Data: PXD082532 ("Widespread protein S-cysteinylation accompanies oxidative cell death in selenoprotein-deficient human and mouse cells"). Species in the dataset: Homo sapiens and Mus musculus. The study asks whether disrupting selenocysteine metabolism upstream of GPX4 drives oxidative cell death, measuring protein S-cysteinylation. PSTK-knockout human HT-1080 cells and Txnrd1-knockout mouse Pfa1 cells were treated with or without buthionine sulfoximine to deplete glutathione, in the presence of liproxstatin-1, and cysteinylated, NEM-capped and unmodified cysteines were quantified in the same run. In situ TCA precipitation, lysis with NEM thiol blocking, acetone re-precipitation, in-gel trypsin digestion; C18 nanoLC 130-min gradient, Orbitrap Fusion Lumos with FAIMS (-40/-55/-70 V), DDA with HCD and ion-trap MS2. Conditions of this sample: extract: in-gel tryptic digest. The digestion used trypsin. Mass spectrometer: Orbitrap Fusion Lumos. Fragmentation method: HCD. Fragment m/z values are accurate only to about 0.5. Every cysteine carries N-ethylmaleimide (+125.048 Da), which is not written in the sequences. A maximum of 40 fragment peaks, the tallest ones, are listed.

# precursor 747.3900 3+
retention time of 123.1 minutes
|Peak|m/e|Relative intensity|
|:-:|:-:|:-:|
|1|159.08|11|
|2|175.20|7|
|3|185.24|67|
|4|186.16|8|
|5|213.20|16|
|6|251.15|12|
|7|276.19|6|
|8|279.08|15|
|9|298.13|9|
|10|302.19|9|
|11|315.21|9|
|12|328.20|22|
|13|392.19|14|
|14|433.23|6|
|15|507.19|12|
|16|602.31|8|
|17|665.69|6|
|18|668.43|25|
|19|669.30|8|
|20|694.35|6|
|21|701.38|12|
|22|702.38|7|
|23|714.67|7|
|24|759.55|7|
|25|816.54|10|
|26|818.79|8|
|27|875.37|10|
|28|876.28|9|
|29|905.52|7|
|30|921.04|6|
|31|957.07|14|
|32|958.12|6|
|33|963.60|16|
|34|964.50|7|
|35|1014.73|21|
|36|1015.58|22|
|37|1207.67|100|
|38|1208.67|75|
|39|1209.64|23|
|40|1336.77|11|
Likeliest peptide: LVDYIDWKPFFDVWQLR
Conf.: 0.99
Modifications: none
Calculated mass: 2239.1466 Da
Precursor mass error: +0.7 ppm
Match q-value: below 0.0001
Precursor neutral mass: 2239.148 Da
Order not fixed by the main ion series: L1-V2, D6-W7, P9-F10, W14-L16
Fragment ions:
175.20 y1
602.31 y4
701.38 y5
816.54 y6
963.60 y7
1207.67 y9
668.43 y10^2
818.79 y12^2
875.37 y13^2
957.07 y14^2
1014.73 y15^2
213.20 b2
328.20 b3
905.52 b7
1015.58 b8-H2O
185.24 a2
159.08 immonium W
702.38 y5 13C
964.50 y7 13C
1208.67 y9 13C